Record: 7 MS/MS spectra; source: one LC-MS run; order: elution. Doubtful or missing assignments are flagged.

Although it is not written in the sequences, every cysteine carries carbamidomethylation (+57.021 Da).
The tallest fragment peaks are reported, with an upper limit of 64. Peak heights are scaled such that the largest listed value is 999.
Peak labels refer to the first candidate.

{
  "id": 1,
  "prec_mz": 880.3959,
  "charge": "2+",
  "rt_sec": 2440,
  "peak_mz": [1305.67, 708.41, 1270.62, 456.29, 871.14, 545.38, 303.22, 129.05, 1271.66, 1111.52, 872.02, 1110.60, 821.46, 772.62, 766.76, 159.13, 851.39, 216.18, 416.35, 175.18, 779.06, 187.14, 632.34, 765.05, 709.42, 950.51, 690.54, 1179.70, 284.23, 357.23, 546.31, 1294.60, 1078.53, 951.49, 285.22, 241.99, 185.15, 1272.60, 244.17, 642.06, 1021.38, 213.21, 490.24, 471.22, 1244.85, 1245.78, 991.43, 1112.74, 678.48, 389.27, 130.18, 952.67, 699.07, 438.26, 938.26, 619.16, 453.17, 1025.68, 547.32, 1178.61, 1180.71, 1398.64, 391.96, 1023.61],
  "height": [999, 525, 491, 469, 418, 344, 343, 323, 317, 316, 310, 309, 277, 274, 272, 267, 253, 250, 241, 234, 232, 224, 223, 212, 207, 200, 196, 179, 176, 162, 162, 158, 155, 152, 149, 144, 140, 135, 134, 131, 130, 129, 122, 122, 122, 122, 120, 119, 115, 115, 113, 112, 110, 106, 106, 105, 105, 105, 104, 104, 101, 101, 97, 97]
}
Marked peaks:
175.18,y1
303.22,y2
416.35,y3
545.38,y4
708.41,y5
821.46,y6
950.51,y7
1110.60,y8
1270.62,y9
1398.64,y10
187.14,b2
938.26,b8
471.22,b5-H2O
632.34,b6-NH3
159.13,a2
871.14,precursor-H2O^2
546.31,y4 isotope
709.42,y5 isotope
951.49,y7 isotope
1271.66,y9 isotope
Candidate peptides:
  SVSSQCCEIYEIQR as its M+1 isotope, very high

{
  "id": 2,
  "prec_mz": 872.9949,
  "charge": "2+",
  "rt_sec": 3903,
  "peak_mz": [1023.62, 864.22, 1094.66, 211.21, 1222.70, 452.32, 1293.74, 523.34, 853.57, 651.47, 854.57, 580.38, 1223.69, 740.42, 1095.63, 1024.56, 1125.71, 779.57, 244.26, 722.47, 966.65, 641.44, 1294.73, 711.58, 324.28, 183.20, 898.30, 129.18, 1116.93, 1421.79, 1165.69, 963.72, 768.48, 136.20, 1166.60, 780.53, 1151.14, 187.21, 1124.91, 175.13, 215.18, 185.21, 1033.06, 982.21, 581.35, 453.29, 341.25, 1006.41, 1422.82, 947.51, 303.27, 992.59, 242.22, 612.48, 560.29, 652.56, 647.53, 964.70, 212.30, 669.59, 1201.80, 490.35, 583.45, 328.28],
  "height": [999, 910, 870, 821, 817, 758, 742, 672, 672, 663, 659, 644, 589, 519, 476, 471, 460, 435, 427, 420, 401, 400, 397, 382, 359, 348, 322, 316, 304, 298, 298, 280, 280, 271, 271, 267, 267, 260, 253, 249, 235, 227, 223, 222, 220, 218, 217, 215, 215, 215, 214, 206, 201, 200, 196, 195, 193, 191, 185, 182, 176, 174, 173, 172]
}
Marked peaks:
175.13,y1
303.27,y3
641.44,y6
740.42,y7
853.57,y8
966.65,y9
1023.62,y10
1094.66,y11
1165.69,y12
583.45,y12^2
1222.70,y13
1293.74,y14
647.53,y14^2
1421.79,y15
711.58,y15^2
211.21,b2
324.28,b3
452.32,b4
523.34,b5
580.38,b6
651.47,b7
722.47,b8
779.57,b9
183.20,a2
864.22,precursor-H2O^2
453.29,b4 isotope
581.35,b6 isotope
652.56,b7 isotope
780.53,b9 isotope
1024.56,y10 isotope
1095.63,y11 isotope
1166.60,y12 isotope
1223.69,y13 isotope
1294.73,y14 isotope
1422.82,y15 isotope
Candidate peptides:
  (+26)-IAIQAGAAGIIVSNHGAR, high

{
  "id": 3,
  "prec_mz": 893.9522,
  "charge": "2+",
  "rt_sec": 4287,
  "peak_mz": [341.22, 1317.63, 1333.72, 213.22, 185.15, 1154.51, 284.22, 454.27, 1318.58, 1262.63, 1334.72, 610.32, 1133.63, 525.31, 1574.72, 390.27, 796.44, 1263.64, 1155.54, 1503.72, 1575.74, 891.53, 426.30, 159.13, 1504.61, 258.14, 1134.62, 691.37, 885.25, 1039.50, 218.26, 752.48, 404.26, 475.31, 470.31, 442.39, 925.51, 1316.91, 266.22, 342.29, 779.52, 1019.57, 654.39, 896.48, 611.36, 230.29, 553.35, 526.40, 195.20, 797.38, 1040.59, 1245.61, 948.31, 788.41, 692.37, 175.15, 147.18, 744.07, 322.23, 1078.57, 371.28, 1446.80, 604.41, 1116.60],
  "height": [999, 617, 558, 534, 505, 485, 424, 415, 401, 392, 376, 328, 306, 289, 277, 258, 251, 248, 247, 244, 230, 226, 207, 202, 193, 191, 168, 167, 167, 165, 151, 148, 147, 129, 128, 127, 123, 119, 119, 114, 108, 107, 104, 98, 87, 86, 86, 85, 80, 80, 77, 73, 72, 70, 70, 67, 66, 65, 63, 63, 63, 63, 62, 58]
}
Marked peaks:
147.18,y1
218.26,y2
404.26,y3
475.31,y4
604.41,y5
691.37,y6
891.53,y8
1019.57,y9
1133.63,y10
1262.63,y11
1333.72,y12
1446.80,y13
1503.72,y14
752.48,y14^2
1574.72,y15
213.22,b2
284.22,b3
341.22,b4
454.27,b5
525.31,b6
654.39,b7
896.48,b9
1116.60,y10-NH3
1245.61,y11-NH3
195.20,b2-H2O
266.22,b3-H2O
1078.57,b11-H2O
185.15,a2
426.30,a5
885.25,precursor-H2O^2
159.13,immonium W
526.40,b6 isotope
692.37,y6 isotope
1134.62,y10 isotope
1263.64,y11 isotope
1334.72,y12 isotope
1504.61,y14 isotope
1575.74,y15 isotope
Candidate peptides:
  (+26)-VSAGLAENQSLSEAWAK, high

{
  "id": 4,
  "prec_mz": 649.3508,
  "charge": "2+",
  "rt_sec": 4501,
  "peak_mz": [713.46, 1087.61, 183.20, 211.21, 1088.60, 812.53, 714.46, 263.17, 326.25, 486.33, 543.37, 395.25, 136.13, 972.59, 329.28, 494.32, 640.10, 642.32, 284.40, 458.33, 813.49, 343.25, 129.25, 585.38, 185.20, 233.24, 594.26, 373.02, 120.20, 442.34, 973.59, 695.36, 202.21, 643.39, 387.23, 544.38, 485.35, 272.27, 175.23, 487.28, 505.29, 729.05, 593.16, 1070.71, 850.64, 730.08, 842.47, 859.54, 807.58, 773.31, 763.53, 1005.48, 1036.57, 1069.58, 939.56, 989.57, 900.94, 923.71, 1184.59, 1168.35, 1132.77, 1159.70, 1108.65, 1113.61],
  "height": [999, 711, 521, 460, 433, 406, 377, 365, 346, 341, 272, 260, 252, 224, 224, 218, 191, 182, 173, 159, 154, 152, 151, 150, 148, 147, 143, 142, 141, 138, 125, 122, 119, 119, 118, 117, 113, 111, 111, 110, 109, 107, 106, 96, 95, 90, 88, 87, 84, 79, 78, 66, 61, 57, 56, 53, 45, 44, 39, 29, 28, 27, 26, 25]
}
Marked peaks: none made
Candidate peptides: no confident match

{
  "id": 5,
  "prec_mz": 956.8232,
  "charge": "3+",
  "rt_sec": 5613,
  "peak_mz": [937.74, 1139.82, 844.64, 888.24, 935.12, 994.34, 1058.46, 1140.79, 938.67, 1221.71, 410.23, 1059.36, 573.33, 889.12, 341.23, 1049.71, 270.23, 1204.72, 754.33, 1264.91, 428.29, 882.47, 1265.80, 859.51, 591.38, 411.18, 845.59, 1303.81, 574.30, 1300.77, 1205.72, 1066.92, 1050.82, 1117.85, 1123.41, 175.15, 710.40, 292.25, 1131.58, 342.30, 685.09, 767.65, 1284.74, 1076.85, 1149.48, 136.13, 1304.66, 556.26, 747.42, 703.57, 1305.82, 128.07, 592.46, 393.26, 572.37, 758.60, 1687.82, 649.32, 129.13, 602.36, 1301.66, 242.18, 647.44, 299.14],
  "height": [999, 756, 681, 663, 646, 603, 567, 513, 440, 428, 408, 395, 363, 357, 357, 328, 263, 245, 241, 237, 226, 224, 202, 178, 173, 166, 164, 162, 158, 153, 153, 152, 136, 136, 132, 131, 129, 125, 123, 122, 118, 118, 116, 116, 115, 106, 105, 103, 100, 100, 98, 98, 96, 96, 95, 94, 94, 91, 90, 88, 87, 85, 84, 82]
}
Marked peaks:
175.15,y3^2
747.42,y6
1204.72,y11
1303.81,y12
1687.82,y16
844.64,y16^2
888.24,y17^2
937.74,y18^2
994.34,y19^2
1058.46,y20^2
1139.82,y21^2
1264.91,y23^2
270.23,b2
341.23,b3
428.29,b4
591.38,b5
754.33,b6
882.47,b7
410.23,b4-H2O
573.33,b5-H2O
242.18,a2
136.13,immonium Y
1205.72,y11 isotope
1304.66,y12 isotope
Candidate peptides:
  (ac)-LNASYYQIVSPSTVVGAEISHNFTTK, high

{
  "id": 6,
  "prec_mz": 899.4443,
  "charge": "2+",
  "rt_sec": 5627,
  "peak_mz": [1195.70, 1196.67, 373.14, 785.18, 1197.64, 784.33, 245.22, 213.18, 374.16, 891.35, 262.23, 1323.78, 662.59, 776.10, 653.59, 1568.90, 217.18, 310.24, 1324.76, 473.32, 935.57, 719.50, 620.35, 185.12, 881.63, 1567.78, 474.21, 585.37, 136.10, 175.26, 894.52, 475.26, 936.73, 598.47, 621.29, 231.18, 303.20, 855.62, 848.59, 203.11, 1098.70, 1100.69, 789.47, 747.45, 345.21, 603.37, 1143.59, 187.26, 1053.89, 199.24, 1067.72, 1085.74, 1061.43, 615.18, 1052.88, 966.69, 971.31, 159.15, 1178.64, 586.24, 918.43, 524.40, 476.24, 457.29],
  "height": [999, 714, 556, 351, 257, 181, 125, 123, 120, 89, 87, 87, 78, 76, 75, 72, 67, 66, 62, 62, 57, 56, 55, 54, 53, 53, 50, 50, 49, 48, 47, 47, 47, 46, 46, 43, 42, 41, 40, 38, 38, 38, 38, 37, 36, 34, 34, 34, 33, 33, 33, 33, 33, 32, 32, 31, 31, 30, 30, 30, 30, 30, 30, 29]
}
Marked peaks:
175.26,y1
303.20,y2
473.32,y4
620.35,y5
719.50,y6
848.59,y7
935.57,y8
1098.70,y9
1195.70,y10
598.47,y10^2
1323.78,y11
662.59,y11^2
1567.78,y13
784.33,y13^2
231.18,b2
475.26,b4
918.43,y8-NH3
213.18,b2-H2O
310.24,b3-H2O
457.29,b4-H2O
585.37,b5-H2O
1061.43,b9-H2O
203.11,a2
891.35,precursor-NH3^2
136.10,immonium Y
1196.67,y10 isotope
1324.76,y11 isotope
Candidate peptides:
  (ac)-STPFQPYSEVFGIQR, low
  (ac)-STPFQPYSEVFGLQR, very low

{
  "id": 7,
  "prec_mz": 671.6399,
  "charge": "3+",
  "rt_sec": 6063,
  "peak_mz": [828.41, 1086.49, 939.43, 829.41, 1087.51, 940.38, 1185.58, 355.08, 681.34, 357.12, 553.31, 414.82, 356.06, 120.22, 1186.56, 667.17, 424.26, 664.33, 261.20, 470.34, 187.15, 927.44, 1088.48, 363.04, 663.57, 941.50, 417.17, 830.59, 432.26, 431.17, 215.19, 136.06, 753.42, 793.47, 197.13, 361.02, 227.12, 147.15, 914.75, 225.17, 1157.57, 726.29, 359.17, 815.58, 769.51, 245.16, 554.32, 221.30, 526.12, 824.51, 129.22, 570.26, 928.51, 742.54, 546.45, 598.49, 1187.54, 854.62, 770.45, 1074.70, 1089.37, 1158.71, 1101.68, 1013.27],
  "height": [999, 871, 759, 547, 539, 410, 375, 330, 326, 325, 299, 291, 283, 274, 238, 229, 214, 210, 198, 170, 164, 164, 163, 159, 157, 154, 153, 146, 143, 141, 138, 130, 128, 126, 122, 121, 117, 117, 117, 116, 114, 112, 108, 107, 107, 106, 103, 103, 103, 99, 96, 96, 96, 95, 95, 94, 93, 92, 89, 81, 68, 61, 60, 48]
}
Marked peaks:
147.15,y1
261.20,y3
424.26,y4
553.31,y5
681.34,y6
828.41,y7
414.82,y7^2
927.44,y8
1074.70,y9
753.42,b5
824.51,b6
939.43,b7
470.34,b7^2
1086.49,b8
1185.58,b9
667.17,b10^2
187.15,y2-NH3
664.33,y6-NH3
120.22,immonium F
136.06,immonium Y
554.32,y5 isotope
829.41,y7 isotope
940.38,b7 isotope
1087.51,b8 isotope
1186.56,b9 isotope
Candidate peptides:
  (ac)-DFREYADFVFQEYGGK, low

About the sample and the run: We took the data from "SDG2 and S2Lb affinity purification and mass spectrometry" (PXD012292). The origin of the sample is Arabidopsis thaliana. Affinity purification-mass spectrometry was used to identify proteins interacting with the Arabidopsis histone H3K4 methyltransferase SDG2 and the COMPASS-like subunit S2Lb. Immunoprecipitates from myc-SDG2 and S2Lb-GFP expressing seedlings were compared with wild-type seedling controls across biological replicates. Anti-GFP or anti-MYC trap immunoprecipitation from 10-day-old seedlings in modified RIPA buffer; single SDS-PAGE gel slice, in-gel trypsin/LysC digestion; nanoLC C18 100-min gradient on Orbitrap Fusion, HCD MS/MS in ion trap. Experimental condition: material: seedlings; time: 10 days old. Digest: trypsin. Instrument of acquisition: Orbitrap Fusion. Expect fragment mass errors of up to 0.5 m/z.